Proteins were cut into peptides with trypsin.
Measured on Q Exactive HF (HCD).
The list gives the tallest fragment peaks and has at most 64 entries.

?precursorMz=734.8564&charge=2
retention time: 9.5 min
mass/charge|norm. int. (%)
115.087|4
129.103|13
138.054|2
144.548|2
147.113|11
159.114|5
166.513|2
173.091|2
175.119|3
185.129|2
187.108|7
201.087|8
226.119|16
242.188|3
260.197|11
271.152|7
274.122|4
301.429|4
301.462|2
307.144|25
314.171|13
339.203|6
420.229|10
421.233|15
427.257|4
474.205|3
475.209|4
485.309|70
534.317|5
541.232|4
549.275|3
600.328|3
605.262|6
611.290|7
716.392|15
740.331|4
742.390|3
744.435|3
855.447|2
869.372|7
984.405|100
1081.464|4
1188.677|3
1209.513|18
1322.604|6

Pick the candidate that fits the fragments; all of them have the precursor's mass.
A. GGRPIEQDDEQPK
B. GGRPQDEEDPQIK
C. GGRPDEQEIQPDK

Choice B (GGRPQDEEDPQIK). A count of matched b and y ions gives 3 for A, 14 for B and 6 for C.

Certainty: near certain
Annotated peaks: 147.113: y1+; 260.197: y2+; 485.309: y4+; 600.328: y5+; 271.152: b3+; 611.290: b6+; 740.331: b7+; 869.372: b8+; 984.405: b9+; 1081.464: b10+; 541.232: b10++; 1209.513: b11+; 605.262: b11++; 1322.604: b12+; 129.103: y1-H2O+; 242.188: y2-H2O+; 226.119: internal-PQ; 339.203: internal-PQI